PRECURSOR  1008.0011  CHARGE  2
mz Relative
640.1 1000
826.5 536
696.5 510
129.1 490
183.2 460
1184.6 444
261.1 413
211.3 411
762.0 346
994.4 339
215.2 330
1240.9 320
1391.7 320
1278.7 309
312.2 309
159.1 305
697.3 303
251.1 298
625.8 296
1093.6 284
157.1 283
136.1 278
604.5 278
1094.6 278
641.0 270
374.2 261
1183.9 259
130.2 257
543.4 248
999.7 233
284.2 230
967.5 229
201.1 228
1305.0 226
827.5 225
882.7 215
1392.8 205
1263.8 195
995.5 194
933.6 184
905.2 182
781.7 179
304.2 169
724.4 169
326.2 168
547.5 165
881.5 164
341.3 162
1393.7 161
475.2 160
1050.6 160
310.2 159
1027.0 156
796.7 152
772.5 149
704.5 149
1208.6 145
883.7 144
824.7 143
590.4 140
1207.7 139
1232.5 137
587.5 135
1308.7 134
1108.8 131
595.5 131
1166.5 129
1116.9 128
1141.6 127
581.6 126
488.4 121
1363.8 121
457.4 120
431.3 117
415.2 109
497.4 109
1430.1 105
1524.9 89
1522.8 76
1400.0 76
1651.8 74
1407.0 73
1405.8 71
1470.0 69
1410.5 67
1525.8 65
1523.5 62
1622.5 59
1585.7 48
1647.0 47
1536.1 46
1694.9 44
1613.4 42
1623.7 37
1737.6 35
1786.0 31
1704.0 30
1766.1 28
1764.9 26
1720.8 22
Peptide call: ALKDNHSDIVNAIMELTM (prob. 0.99)
Calculated monoisotopic mass: 2013.9863 Da
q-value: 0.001
Source protein: NAC-alpha domain-containing protein 1 (Nacad, Q5SWP3)
Protein positions: 1487-1504
Organism: Mus musculus
Observed mass: 2013.988 Da
Residues whose order the peaks leave open: A1-D8
Annotated peaks:
a2 157.1
y2 251.1
y4-H2O 475.2
b10 2+ 547.5
b11 2+ 604.5
b12 2+ 640.1
b13 2+ 696.5
b14 2+ 762.0
b15 2+ 826.5
b8 881.5
b17 2+ 933.6
b9 994.4
b9 M+1 995.5
b10 1093.6
b11 1207.7
b12 1278.7
a13 1363.8
b13 1391.7
b13 M+1 1392.8
b14 1522.8
b15 1651.8
b16 1764.9
b16 M+1 1766.1

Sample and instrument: Origin (species): Mus musculus. The study maps proteins that bind the glutamate receptor delta-1 (GluD1) at developing synapses, to explain how it organises inhibitory synapses. GluD1 was immunoprecipitated from synaptic membrane fractions of postnatal day 15 mouse brains in three independent replicates, each compared with a control pull-down using total rabbit IgG. Digestion enzyme: trypsin. MS2 spectra: HCD, acquired on Orbitrap Fusion Lumos. Expect fragment mass errors of up to 0.5 m/z.